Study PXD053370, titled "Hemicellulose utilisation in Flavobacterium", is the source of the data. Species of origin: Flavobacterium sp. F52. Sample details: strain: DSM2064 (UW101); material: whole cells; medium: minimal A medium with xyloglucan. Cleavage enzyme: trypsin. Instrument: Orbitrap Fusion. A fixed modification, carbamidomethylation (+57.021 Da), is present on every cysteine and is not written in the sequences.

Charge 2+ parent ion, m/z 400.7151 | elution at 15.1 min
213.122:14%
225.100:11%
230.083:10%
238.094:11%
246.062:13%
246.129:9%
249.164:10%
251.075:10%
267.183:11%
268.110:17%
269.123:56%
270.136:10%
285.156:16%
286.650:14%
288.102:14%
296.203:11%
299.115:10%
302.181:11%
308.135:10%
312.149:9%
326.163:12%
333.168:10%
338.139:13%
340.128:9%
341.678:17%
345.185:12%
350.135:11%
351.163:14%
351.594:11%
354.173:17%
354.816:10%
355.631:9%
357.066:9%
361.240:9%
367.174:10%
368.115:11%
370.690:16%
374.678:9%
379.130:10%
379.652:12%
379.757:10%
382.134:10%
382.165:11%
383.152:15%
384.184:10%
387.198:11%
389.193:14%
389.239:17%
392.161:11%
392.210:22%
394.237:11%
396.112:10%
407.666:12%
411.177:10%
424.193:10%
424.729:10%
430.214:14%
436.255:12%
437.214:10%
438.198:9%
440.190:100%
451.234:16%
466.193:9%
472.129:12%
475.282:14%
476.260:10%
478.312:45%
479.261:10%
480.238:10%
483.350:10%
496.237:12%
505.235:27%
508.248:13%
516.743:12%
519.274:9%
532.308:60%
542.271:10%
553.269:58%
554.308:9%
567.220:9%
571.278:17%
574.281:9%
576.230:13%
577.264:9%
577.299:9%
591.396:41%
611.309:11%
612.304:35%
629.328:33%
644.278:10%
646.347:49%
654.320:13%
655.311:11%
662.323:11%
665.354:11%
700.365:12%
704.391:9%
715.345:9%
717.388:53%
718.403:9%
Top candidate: NPNNLTK
Estimated probability: 85%
Other candidates: nothing close
Modified residues: none | Calculated monoisotopic mass: 799.4188 Da | Matched intensity: 15% | Cleavages seen: 4 of 6 | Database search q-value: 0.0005 | Observed mass: 799.416 Da
Ions assigned: 286.650 = y5-NH3++; 308.135 = b3-H2O; 361.240 = y3; 392.210 = parent-NH3++; 440.190 = b4; 475.282 = y4; 553.269 = b5; 654.320 = b6